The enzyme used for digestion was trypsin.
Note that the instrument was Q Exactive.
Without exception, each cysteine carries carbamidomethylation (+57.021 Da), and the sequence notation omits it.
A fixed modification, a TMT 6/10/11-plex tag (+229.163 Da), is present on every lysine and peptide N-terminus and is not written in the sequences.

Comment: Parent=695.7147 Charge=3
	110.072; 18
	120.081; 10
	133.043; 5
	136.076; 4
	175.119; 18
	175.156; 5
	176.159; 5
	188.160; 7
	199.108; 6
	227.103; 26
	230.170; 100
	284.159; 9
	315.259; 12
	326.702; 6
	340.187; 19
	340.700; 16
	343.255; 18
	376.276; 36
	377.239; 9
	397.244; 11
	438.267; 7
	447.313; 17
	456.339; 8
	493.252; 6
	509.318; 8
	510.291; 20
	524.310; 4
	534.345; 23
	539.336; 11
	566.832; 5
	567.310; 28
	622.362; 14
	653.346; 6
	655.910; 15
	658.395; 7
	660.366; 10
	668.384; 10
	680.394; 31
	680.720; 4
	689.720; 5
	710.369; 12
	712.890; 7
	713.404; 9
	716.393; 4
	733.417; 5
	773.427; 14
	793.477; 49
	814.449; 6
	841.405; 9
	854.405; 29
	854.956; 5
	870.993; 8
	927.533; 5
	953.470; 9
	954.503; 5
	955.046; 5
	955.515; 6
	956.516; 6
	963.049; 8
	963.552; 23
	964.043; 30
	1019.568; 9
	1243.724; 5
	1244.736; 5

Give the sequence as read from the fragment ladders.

Precursor m/z = 695.7147, charge = 3+, neutral mass = 2084.122 Da.

The y series goes from the C-terminus, and its starting value is water plus a proton (19.018):
y1 376.276: +357.258 = K(+229.16)
y2 447.313: +71.037 = A
y3 534.345: +87.032 = S
y5 854.405: +320.060 = perhaps C(+57.02) + C(+57.02)
y6 953.470: +99.065 = V
Subtract the last y ion from the whole peptide (MH+): 1131.66 = an unread stretch

b ladder, read from the N-terminal end, beginning with a proton (1.007):
b2 438.267: +437.260 = a gap that fits A + H, after taking off the terminal +229.16 (order open)
b3 567.310: +129.043 = E
b4 680.394: +113.084 = L/I
b5 793.477: +113.083 = L/I
b7 1019.568: +226.091 = a gap that fits E + P (order open)

Between the cleavages of b 1019.568 and y 953.470, by the precursor mass: 113.10 = L/I

Sequence with mass gaps: <gap 437.260>ELL<gap 226.091>LV<gap 320.060>SAK. Any L could be I.

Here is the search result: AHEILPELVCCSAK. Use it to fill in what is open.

The gap of 437.260 is (tmt)-AH, calculated 437.259.
The gap of 226.091 is PE, calculated 226.095.
The gap of 320.060 is C(cam)C(cam), calculated 320.061.
Peptide mass: 2084.116 Da (calculated).

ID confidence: very high, 99%
Fragment ions: imm H at 110.07, imm C(cam) at 133.04, whole tag at 230.17, b3++ at 284.16, LPE internal at 340.19, b4++ at 340.70, y1 at 376.28, b5++ at 397.24, b2 at 438.27, y2 at 447.31, b7++ at 510.29, y3 at 534.35, b8++ at 566.83, b3 at 567.31, b4 at 680.39, b5 at 793.48, y5 at 854.41, y6 at 953.47, b7 at 1019.57